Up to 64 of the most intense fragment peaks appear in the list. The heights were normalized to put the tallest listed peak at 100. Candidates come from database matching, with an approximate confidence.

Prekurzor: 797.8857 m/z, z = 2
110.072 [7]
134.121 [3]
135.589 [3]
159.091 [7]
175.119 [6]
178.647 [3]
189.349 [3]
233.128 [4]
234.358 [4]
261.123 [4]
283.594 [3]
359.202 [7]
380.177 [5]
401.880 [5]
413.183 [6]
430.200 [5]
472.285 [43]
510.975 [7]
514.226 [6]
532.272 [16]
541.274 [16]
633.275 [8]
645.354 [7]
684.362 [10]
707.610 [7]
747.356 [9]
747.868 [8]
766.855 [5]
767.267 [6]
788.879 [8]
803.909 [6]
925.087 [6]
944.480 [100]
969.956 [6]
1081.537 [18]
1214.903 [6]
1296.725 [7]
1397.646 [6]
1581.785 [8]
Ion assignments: 110.072 (Imm-H) | 159.091 (Imm-W) | 175.119 (y1) | 233.128 (internal-PY-CO) | 261.123 (internal-PY) | 359.202 (y3) | 413.183 (internal-PWE) | 472.285 (y4) | 514.226 (b4) | 532.272 (y9-H2O 2+) | 541.274 (y9 2+) | 633.275 (b5-H2O) | 684.362 (y6) | 747.356 (y12 2+) | 788.879 (p-H2O 2+) | 944.480 (y8) | 1081.537 (y9)
Putative peptide: TPWEHPYPDLPSR
Certainty: secure, 99%
Molecular formula: C74H103N19O21 | Intensity explained: 70% | Neutral mass: 1593.757 Da | Residues the ladder does not order: P2-E4, P6-Y7, P8-D9, P11-S12

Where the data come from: Taxon: Homo sapiens. Fragment ions were generated by HCD.